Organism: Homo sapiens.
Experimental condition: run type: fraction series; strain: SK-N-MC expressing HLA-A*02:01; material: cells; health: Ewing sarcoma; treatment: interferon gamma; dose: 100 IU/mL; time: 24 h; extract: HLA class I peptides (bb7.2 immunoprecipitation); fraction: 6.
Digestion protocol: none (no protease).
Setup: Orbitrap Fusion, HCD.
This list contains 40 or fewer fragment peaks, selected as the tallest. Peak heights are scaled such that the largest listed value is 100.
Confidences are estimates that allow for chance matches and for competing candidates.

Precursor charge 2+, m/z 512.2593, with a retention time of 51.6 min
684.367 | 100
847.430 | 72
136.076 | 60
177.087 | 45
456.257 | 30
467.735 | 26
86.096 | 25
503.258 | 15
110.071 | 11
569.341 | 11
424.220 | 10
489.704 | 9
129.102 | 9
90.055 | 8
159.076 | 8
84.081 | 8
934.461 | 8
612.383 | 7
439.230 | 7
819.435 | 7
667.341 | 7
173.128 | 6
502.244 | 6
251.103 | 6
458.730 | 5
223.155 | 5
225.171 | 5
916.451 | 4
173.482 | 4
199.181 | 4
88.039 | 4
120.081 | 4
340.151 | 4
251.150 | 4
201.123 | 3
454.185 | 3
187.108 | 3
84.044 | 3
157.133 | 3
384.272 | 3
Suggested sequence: RLADLDYSA
Confidence: 0.99
Modified residues: none
Formula: C44H70N12O16
Calculated monoisotopic mass: 1022.5033 Da
Share of listed intensity explained: 82%
Protein: Transcription factor ATOH8 (ATOH8, Q96SQ7)
Protein positions: 284-292
Species: Homo sapiens
Measured neutral mass: 1022.504 Da
Matched peaks: 90.055: y(1) +A, 177.087: y(2) +S, 340.151: y(3) +Y, 456.257: b(4), 569.341: b(5) +L, 684.367: b(6) +D, 847.430: b(7) +Y, 424.220: b(7) 2+, 934.461: b(8) +S, 467.735: b(8) 2+, 159.076: y(2)-H2O, 439.230: b(4)-NH3, 667.341: b(6)-NH3, 916.451: b(8)-H2O, 458.730: b(8)-H2O 2+, 819.435: a(7), 503.258: p-H2O 2+, 251.103: internal YS, 86.096: imm(L/I), 88.039: imm(D), 136.076: imm(Y)